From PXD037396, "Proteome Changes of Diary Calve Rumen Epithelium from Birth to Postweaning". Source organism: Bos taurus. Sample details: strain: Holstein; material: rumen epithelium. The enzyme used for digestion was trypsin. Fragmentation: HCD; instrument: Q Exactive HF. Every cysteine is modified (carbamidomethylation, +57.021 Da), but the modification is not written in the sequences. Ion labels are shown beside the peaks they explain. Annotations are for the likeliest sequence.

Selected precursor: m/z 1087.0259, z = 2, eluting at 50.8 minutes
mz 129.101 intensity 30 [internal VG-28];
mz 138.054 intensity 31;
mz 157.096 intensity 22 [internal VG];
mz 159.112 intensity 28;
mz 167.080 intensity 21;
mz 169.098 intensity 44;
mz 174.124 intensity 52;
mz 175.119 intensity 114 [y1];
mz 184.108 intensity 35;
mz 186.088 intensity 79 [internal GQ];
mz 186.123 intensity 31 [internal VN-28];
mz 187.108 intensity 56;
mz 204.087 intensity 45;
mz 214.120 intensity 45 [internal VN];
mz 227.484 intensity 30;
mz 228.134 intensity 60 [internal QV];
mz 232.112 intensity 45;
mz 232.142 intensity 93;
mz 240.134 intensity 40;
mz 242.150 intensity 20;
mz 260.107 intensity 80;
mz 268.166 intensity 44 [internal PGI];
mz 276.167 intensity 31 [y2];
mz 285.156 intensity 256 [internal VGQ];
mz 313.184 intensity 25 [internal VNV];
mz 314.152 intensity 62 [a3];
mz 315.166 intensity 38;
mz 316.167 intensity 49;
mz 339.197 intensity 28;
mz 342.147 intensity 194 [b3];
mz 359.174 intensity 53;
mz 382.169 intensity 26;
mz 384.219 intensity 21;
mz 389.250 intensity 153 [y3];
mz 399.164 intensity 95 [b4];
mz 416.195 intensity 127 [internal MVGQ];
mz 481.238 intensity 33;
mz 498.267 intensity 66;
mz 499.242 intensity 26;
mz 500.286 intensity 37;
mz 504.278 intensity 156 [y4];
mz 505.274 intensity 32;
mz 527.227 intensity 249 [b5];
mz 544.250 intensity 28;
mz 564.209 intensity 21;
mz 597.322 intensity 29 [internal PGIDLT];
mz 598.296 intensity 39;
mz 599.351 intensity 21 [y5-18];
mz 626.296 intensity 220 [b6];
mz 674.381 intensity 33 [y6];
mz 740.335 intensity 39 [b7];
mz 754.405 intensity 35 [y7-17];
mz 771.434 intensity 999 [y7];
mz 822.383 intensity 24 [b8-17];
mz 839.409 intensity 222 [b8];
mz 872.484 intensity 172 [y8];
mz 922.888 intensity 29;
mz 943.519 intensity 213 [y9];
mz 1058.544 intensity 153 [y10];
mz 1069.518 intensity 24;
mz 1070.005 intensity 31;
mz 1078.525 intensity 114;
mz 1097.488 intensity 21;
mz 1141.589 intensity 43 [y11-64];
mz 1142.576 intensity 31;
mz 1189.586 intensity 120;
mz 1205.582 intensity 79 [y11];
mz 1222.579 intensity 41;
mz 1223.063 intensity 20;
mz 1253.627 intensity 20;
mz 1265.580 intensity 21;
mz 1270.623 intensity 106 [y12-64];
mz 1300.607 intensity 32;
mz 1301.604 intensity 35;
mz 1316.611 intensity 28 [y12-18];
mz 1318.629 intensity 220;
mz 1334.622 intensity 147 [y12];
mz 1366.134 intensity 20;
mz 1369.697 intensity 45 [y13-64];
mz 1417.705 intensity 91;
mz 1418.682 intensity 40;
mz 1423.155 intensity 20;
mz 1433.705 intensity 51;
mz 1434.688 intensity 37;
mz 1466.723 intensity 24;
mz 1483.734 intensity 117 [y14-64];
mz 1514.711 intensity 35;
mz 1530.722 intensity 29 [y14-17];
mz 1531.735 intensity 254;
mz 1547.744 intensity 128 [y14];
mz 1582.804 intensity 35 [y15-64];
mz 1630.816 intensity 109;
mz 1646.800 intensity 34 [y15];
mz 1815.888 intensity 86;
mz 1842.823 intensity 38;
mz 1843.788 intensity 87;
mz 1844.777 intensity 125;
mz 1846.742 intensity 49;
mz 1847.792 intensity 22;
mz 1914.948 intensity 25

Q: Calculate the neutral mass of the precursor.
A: The expression (m/z − 1.00728) × 2 evaluates to 2172.037 Da.

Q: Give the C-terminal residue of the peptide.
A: Arginine, R.

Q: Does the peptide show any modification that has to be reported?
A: Yes - cyclisation to pyroglutamate on the N-terminus and oxidation on M10.

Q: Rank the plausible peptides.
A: (pyro)-QMVGQVNVEM(ox)DATPGIDLTR (probable, 90%)

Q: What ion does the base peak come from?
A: m/z 771.434 is due to y7, that is, the last 7 residues (PGIDLTR), charge 1+.

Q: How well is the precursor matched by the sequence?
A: Theory gives m/z 1087.0168; the error is then +8.3 ppm.